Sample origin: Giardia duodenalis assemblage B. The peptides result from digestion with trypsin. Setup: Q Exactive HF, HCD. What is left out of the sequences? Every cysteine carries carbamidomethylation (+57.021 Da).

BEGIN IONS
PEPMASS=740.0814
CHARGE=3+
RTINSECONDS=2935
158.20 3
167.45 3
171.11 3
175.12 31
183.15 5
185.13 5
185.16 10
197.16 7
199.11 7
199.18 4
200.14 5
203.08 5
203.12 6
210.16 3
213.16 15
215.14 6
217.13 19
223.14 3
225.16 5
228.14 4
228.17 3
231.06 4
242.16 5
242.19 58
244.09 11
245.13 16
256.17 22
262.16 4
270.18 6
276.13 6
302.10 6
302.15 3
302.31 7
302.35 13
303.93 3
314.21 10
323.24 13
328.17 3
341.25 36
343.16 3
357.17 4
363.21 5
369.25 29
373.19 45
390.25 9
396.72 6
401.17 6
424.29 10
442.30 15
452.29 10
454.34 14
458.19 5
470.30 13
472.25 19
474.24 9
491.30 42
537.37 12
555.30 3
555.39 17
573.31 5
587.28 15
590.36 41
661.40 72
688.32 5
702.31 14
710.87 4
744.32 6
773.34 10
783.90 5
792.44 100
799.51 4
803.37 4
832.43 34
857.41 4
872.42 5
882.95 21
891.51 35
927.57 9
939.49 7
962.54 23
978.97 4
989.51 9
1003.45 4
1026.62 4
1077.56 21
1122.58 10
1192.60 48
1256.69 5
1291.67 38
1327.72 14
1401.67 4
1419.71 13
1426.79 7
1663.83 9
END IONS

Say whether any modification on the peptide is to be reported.
No, there is none to report.

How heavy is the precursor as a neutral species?
2217.222 Da [(m/z − 1.00728) × 3].

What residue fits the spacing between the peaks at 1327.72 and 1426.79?
The spacing comes out at 99.07. That corresponds to valine (V), residue mass 99.07.

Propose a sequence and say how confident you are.
LKVLTPFQVDDAVMAVTSKR
Conf.: secure

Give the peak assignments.
  171.11 int AV
  175.12 y1
  185.16 int VL-CO
  199.11 int TP
  200.14 int QV-CO
  203.08 int MA
  213.16 int VL
  215.14 int LT
  225.16 b2-NH3
  228.14 int QV
  228.17 int KV
  231.06 int DD
  242.19 b2
  276.13 int FQ
  302.10 int DDA
  302.15 int AVM
  314.21 int VLT
  323.24 b3-H2O
  341.25 b3
  343.16 int QVD
  373.19 int PFQ
  390.25 y3
  396.72 y7²⁺
  401.17 int VDDA
  442.30 int KVLT
  454.34 b4
  472.25 int PFQV
  474.24 int TPFQ
  491.30 y4
  537.37 b5-H2O
  555.39 b5
  587.28 int PFQVD
  590.36 y5
  661.40 y6
  702.31 int PFQVDD
  783.90 y14²⁺
  792.44 y7
  799.51 b7
  832.43 y15²⁺
  882.95 y16²⁺
  891.51 y8
  927.57 b8
  939.49 y17²⁺
  962.54 y9
  1026.62 b9
  1077.56 y10
  1192.60 y11
  1256.69 b11
  1291.67 y12
  1327.72 b12
  1419.71 y13
  1426.79 b13
  1663.83 y15

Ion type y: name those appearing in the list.
y1, y3, y4, y5, y6, y7, y8, y9, y10, y11, y12, y13, y14, y15, y16 and y17.

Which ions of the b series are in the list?
b2, b3, b4, b5, b7, b8, b9, b11, b12 and b13.

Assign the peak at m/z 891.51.
For m/z 891.51, the assignment is y8: the last 8 residues (VMAVTSKR), charge 1+.

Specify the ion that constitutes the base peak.
Peak at m/z 792.44, assigned y7: the last 7 residues (MAVTSKR), charge 1+.